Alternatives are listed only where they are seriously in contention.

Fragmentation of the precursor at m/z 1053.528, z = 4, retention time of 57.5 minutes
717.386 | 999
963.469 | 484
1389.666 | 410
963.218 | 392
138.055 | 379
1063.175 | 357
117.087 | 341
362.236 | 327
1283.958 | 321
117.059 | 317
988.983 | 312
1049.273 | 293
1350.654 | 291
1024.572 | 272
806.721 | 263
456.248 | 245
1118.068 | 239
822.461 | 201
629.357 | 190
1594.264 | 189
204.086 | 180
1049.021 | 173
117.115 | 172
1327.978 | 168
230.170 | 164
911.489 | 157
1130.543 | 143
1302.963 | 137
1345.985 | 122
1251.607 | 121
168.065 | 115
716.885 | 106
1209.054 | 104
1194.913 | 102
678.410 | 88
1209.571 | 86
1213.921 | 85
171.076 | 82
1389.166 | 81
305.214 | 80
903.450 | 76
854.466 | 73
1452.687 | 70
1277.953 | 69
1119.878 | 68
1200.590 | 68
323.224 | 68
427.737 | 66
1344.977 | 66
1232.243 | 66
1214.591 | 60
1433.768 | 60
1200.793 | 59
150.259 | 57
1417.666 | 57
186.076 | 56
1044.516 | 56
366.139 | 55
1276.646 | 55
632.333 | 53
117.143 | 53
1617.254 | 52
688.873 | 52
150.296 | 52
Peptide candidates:
* (tmtpro)-GPP(ox)GPQGLP(ox)GLAGTAGEP(ox)GRDGNP(ox)GSDGLP(ox)GRDGSP(ox)GGK(tmtpro), 0.35
* other, 0.65
Assignments:
171.076: internal P(ox)G
305.214: intact tag
362.236: b1
629.357: b4
632.333: y10(2+)
678.410: y4
688.873: y11(2+)
717.386: y12(2+)
806.721: y22(3+)
822.461: y6
854.466: b6
903.450: y16(2+)
911.489: b7
963.218: y38(4+)
963.469: y38(4+) iso1
988.983: y18(2+)
1024.572: b8
1049.021: parent-18(4+)
1049.273: parent-17(4+)
1063.175: y31(3+)
1118.068: b21(2+)
1119.878: y33(3+)
1130.543: b33(3+)
1194.913: y35(3+)
1209.571: y22(2+)
1213.921: y36(3+)
1251.607: y37(3+)
1283.958: y38(3+)
1389.666: b27(2+)
1433.768: y12
1452.687: y28(2+)
1594.264: y31(2+)

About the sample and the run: The sample was taken from Homo sapiens. The digestion used trypsin. The measurements used Orbitrap Exploris 480 as the mass spectrometer and HCD for fragmentation.